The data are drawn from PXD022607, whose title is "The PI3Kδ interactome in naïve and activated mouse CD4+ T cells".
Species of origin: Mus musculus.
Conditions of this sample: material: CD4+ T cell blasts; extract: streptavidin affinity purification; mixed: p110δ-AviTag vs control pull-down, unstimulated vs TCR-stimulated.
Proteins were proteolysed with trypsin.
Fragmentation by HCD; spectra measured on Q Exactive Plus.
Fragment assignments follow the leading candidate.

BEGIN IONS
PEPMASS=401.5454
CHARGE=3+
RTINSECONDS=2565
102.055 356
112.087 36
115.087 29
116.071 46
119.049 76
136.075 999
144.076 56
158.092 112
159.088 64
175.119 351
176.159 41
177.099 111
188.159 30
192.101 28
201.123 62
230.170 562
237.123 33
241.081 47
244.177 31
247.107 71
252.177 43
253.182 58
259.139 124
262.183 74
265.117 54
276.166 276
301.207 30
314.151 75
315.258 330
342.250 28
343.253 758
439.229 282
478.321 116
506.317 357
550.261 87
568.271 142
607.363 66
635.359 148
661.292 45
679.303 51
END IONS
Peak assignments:
y1: 175.119
y2: 276.166
y3: 439.229
y4: 568.271
b1: 343.253
b2: 506.317
b3: 635.359
y1-NH3: 158.092
y2-NH3: 259.139
y4-H2O: 550.261
y5-H2O: 679.303
a1: 315.258
a2: 478.321
a3: 607.363
int(YT-CO): 237.123
int(YT-H2O): 247.107
int(YT): 265.117
immonium E: 102.055
immonium R-NH3: 112.087
immonium Y: 136.075
cleaved tag: 230.170
Proposed peptide: (tmt)-LYEEYTR - 0.99
Modifications: a TMT 6/10/11-plex tag on the N-terminus; Formula: C52[13C]4H84N11[15N]O17; Calculated monoisotopic mass: 1201.6182 Da; Explained intensity: 84%; Bonds covered: 6 of 6; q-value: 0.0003; Neutral mass: 1201.614 Da